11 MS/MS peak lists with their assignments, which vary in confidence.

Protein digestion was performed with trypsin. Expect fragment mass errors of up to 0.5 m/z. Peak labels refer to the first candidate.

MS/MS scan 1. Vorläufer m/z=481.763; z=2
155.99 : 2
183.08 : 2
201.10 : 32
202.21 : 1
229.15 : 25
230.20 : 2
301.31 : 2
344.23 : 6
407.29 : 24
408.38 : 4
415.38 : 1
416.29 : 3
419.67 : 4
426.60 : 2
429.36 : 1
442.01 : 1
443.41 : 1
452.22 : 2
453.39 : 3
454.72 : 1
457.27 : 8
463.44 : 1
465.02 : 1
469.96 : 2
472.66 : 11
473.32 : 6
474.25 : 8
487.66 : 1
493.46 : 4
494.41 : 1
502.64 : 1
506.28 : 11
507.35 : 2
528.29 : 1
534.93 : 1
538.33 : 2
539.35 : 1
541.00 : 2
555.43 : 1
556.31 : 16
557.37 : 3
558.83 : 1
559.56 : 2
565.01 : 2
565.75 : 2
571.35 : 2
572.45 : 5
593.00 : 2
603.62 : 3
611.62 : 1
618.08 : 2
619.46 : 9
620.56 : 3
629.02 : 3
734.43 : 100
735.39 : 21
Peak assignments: y3 407.29 | y4 506.28 | y5 619.46 | y6 734.43 | b2 229.15 | b3 344.23 | b4 457.27 | b5 556.31 | b5-H2O 538.33 | a2 201.10 | precursor-H2O++ 472.66 | y3 13C 408.38 | y4 13C 507.35 | b5 13C 557.37 | y5 13C 620.56 | y6 13C 735.39
Suggested sequence: DIDLVPYK 0.75 / none of these 0.25

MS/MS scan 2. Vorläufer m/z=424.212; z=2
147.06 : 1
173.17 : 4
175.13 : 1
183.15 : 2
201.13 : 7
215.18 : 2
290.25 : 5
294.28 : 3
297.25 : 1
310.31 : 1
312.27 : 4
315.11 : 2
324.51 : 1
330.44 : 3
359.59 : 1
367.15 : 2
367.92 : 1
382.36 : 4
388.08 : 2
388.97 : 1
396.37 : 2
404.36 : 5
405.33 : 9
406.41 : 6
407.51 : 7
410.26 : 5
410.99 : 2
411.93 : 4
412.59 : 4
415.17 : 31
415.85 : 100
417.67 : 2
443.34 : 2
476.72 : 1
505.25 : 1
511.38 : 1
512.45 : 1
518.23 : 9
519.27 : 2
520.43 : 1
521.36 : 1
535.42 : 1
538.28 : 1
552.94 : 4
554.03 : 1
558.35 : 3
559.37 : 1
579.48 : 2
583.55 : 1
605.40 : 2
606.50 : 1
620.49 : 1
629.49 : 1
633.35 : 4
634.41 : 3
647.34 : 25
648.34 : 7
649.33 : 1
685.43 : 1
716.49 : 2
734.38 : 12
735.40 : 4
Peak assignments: y2 290.25 | y3 405.33 | y4 518.23 | y5 647.34 | y6 734.38 | b2 201.13 | b4 443.34 | b5 558.35 | b3-H2O 312.27 | a2 173.17 | precursor-H2O++ 415.17 | y4 13C 519.27 | b5 13C 559.37 | y5 13C 648.34 | y6 13C 735.40
Suggested sequence: LSELDDR 0.45 / ISELDDR 0.45
Leucine and isoleucine cannot be told apart here.

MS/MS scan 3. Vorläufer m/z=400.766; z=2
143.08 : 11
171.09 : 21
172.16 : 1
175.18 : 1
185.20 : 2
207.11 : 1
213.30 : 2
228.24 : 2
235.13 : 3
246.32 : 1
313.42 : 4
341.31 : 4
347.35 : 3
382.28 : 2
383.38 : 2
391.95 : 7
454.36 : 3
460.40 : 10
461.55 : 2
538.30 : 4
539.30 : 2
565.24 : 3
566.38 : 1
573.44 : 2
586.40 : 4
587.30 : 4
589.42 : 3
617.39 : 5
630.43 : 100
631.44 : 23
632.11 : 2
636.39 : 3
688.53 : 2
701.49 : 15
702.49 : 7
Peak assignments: y3 347.35 | y4 460.40 | y5 573.44 | y6 630.43 | y7 701.49 | b2 171.09 | b4 341.31 | b5 454.36 | b7-H2O 636.39 | a2 143.08 | precursor-H2O++ 391.95 | y4 13C 461.55 | y6 13C 631.44 | y7 13C 702.49
Suggested sequence: VAGILTVK 0.95
Mods: none
Monoisotopic mass: 799.5167 Da
Bond coverage: 5 of 7
Order not shown by the fragments: T6-K8

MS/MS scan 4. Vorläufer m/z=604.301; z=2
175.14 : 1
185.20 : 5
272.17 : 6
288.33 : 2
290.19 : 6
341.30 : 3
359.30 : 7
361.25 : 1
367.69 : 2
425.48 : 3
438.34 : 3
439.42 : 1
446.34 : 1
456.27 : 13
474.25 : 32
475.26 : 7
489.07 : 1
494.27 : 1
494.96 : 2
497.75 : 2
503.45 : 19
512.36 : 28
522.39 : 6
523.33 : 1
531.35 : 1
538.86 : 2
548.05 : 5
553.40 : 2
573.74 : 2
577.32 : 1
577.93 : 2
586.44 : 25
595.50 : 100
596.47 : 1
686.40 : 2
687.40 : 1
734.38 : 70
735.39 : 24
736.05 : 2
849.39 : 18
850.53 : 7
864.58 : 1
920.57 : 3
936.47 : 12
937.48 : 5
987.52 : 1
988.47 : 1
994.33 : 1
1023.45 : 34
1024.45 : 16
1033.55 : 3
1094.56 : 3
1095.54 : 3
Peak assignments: y1 175.14 | y3 359.30 | y4 474.25 | y9 1023.45 | y9++ 512.36 | b2 185.20 | b7 734.38 | b8 849.39 | b10 1033.55 | y3-H2O 341.30 | y4-H2O 456.27 | y9-H2O++ 503.45 | precursor-H2O++ 595.50 | y4 13C 475.26 | b7 13C 735.39 | b8 13C 850.53 | y9 13C 1024.45
Suggested sequence: ALETYGVDPSR 0.65 / none of these 0.35

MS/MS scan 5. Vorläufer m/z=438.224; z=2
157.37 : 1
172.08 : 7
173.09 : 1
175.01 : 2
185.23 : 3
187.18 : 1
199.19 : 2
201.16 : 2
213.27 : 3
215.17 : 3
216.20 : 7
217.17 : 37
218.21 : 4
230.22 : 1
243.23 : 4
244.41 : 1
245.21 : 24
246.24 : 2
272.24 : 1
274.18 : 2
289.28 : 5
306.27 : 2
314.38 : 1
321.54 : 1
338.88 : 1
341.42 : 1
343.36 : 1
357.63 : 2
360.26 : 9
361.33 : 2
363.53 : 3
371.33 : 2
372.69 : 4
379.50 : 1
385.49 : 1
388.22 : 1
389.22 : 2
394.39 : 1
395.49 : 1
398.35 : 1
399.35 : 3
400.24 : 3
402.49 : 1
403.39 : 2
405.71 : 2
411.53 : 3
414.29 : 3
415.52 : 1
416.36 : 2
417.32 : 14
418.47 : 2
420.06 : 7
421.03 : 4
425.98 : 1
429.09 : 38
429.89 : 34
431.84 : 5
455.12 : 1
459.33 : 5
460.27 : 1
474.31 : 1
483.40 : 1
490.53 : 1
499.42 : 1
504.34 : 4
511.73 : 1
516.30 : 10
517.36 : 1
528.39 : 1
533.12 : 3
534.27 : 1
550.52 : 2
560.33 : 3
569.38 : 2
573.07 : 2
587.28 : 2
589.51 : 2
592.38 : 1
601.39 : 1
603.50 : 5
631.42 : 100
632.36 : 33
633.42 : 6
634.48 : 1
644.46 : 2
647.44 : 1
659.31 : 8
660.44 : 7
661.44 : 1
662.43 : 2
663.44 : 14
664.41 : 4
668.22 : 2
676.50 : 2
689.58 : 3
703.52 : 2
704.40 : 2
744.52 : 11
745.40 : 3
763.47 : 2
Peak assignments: y2 289.28 | y3 417.32 | y4 516.30 | y5 631.42 | y6 744.52 | b2 245.21 | b3 360.26 | b4 459.33 | b5 587.28 | y3-H2O 399.35 | y3-NH3 400.24 | b5-H2O 569.38 | a2 217.17 | precursor-H2O++ 429.09 | b3 13C 361.33 | y3 13C 418.47 | b4 13C 460.27 | y4 13C 517.36 | y5 13C 632.36 | y6 13C 745.40
Suggested sequence: MIDVQNR 0.95
Mods: none
Monoisotopic mass: 874.4331 Da
Bond coverage: 5 of 6
Order not shown by the fragments: N6-R7

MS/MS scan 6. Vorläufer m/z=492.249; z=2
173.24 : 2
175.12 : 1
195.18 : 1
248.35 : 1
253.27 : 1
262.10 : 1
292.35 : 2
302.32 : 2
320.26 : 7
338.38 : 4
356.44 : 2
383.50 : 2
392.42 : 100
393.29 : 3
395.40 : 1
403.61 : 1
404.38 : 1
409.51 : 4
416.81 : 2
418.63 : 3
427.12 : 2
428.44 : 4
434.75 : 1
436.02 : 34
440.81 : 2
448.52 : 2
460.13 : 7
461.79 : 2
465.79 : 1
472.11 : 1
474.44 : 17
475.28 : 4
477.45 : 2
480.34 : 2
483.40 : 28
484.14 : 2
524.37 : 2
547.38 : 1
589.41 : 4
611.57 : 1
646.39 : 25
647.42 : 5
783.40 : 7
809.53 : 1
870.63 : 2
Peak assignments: y5 589.41 | y6 646.39 | y7 783.40 | y7++ 392.42 | y8++ 436.02 | b3 338.38 | b3-H2O 320.26 | precursor-H2O++ 483.40 | y6 13C 647.42
Suggested sequence: ISHGEGVER 0.99
Mods: none
Monoisotopic mass: 982.4832 Da
Bond coverage: 4 of 8
Order not shown by the fragments: E5-R9

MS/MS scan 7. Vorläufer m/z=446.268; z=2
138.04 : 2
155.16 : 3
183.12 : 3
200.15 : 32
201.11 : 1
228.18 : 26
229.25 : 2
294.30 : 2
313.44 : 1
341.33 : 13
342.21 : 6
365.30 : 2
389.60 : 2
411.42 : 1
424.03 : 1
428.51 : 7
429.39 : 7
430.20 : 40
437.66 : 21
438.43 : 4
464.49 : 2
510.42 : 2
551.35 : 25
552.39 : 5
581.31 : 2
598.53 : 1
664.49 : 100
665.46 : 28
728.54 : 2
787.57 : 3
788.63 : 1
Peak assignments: y2 294.30 | y4 551.35 | y5 664.49 | b2 228.18 | b3 341.33 | b5-NH3 581.31 | a2 200.15 | precursor-H2O++ 437.66 | y4 13C 552.39 | y5 13C 665.46
Suggested sequence: NLIKEFK 0.50 / IGGISGIFK 0.10 / none of these 0.40
The fragments do not clearly separate these candidates.

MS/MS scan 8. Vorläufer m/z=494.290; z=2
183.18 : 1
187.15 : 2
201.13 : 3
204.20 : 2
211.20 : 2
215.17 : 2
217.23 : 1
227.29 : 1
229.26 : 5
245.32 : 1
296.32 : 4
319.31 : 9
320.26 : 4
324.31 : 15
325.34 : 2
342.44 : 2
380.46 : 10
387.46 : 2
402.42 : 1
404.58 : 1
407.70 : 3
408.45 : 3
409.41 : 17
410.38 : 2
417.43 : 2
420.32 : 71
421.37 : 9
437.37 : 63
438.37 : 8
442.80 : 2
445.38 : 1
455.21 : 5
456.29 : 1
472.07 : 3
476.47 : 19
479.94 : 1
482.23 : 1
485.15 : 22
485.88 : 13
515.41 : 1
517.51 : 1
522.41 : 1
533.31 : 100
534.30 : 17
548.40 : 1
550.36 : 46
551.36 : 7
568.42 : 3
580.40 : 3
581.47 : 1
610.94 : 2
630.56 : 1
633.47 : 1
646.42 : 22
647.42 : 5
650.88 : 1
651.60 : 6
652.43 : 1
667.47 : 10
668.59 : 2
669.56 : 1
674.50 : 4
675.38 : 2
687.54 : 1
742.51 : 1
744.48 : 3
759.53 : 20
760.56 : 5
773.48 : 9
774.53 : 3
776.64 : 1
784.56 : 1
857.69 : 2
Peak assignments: y4 420.32 | y5 533.31 | y6 646.42 | b4 455.21 | b5 568.42 | y7-NH3 744.48 | b3-H2O 324.31 | b4-H2O 437.37 | b5-H2O 550.36 | precursor-H2O++ 485.15 | y4 13C 421.37 | b4-H2O 13C 438.37 | b4 13C 456.29 | y5 13C 534.30 | b5-H2O 13C 551.36 | y6 13C 647.42
Suggested sequence: ILDLIESGK 0.75 / IDLLIESGK 0.10 / none of these 0.15
Two adjacent residues could be the other way round.

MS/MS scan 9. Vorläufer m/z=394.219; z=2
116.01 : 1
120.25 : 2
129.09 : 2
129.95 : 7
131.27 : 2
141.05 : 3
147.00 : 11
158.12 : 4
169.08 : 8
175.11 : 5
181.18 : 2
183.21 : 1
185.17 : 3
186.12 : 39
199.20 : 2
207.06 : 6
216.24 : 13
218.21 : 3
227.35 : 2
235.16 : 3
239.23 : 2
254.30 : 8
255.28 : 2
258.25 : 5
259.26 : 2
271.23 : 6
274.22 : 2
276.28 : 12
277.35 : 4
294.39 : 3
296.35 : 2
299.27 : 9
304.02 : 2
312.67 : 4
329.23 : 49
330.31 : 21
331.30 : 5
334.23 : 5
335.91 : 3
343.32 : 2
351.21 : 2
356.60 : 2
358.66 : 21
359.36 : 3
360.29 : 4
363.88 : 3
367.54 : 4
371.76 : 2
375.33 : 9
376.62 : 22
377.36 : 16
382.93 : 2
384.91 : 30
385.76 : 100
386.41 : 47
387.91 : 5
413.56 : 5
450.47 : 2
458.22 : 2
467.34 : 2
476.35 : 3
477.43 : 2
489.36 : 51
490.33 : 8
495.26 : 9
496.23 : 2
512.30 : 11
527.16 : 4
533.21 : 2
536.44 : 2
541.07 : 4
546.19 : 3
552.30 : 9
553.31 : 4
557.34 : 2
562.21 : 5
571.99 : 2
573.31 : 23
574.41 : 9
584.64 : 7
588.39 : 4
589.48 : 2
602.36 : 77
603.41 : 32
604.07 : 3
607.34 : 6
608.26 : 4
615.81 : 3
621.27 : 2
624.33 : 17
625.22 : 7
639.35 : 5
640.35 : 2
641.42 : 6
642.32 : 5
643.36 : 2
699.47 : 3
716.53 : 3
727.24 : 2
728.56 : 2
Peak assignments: y1 147.00 | y2 276.28 | y4 489.36 | y5 602.36 | y6++ 358.66 | b2 186.12 | b3 299.27 | b5 512.30 | b6 641.42 | b2-NH3 169.08 | b5-NH3 495.26 | b6-NH3 624.33 | a2 158.12 | a3 271.23 | y4 13C 490.33 | b5-NH3 13C 496.23 | y5 13C 603.41 | b6-NH3 13C 625.22
Suggested sequence: ANIVNEK 0.45 / none of these 0.55

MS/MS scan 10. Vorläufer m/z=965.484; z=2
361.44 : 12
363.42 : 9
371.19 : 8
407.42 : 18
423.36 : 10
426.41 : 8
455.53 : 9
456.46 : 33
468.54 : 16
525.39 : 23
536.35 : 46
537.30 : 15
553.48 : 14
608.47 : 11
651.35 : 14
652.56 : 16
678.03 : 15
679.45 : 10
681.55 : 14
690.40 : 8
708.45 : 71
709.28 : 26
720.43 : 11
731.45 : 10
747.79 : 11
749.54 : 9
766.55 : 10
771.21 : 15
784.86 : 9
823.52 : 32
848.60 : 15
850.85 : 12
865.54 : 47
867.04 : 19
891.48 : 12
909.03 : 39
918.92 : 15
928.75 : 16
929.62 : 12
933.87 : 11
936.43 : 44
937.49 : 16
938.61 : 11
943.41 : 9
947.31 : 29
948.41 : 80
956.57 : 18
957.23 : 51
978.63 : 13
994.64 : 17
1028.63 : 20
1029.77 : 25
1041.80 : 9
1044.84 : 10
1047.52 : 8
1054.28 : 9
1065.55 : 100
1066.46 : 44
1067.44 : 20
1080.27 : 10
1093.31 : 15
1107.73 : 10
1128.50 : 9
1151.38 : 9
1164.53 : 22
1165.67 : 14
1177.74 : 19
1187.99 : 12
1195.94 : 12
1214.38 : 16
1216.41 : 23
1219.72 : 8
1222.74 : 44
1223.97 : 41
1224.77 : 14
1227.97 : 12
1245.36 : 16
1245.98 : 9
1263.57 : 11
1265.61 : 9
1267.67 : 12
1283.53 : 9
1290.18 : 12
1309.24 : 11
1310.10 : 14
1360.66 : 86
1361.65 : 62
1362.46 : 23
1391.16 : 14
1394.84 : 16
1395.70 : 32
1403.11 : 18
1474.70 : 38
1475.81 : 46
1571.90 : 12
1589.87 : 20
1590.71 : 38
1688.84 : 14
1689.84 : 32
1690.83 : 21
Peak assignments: none
Suggested sequence: unidentified

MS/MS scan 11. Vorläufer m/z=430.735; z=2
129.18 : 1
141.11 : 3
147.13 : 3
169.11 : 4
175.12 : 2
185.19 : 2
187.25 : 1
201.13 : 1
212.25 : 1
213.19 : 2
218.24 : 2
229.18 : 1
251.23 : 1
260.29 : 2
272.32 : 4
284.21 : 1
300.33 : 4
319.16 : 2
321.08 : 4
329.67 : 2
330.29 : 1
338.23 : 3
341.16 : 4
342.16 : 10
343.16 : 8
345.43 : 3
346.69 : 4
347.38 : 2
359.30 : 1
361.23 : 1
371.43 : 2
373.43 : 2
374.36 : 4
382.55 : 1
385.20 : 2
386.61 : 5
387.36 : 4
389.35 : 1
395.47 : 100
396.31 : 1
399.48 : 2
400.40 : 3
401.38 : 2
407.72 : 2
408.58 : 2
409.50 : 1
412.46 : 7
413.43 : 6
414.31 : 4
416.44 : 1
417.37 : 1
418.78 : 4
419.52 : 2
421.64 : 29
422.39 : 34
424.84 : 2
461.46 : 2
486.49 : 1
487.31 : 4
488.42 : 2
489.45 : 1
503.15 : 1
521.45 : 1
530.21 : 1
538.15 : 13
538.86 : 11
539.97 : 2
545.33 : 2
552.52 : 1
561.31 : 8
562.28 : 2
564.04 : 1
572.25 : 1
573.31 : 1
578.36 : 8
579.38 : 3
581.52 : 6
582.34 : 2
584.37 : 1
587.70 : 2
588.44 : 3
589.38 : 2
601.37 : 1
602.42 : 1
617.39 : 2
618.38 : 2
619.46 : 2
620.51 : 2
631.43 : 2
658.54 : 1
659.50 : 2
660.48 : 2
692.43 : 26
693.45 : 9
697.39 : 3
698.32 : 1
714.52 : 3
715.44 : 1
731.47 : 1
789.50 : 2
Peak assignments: y5 561.31 | b3 300.33 | y7-NH3 714.52 | precursor-H2O++ 421.64 | y5 13C 562.28 | y7-NH3 13C 715.44
Suggested sequence: [Acetyl]-SVAFAAPR 0.80 / none of these 0.20